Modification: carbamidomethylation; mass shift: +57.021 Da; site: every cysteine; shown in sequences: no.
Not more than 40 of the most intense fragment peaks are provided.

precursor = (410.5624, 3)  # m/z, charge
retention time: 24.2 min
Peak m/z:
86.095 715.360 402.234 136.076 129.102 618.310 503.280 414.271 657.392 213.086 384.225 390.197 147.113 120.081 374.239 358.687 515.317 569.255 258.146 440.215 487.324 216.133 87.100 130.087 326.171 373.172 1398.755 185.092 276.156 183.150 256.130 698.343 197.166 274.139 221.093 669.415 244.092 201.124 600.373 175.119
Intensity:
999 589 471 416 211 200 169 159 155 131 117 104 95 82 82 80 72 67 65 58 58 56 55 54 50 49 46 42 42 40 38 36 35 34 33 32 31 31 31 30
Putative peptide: KSSVIPDLNEK
Match confidence: very high
Mods: none
Molecular formula: C53H92N14O19
Calculated mass: 1228.6663 Da
Intensity explained: 77%
Bonds covered: 8 of 10
Source protein: Biotin carboxylase (SMACR_09567, A0A8S8ZG96)
Location: 1213-1223
Neutral mass: 1228.665 Da
Peak assignments: 86.095 = Imm-L/I; 87.100 = Imm-L/I M+1; 129.102 = y1-H2O; 130.087 = y1-NH3; 147.113 = y1; 185.092 = int PD-CO; 213.086 = int PD; 216.133 = b2; 244.092 = int NE; 256.130 = int SSV-H2O; 258.146 = y2-H2O; 274.139 = int SSV; 276.156 = y2; 326.171 = int IPD; 373.172 = y3-NH3; 374.239 = a4; 384.225 = b4-H2O; 390.197 = y3; 402.234 = b4; 440.215 = int PDLN; 487.324 = a5; 503.280 = y4; 515.317 = b5; 569.255 = int PDLNE; 618.310 = y5; 715.360 = y6

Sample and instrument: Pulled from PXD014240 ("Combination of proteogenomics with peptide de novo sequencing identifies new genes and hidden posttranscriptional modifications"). Organism: Sordaria macrospora. The sample: strain: R19027 (wild type); genotype: wild type; genome: PRJNA391581; material: mycelium; time: 7 days; medium: BMM liquid medium; method: trypsin digestion, pH 8. Digestion was done with trypsin.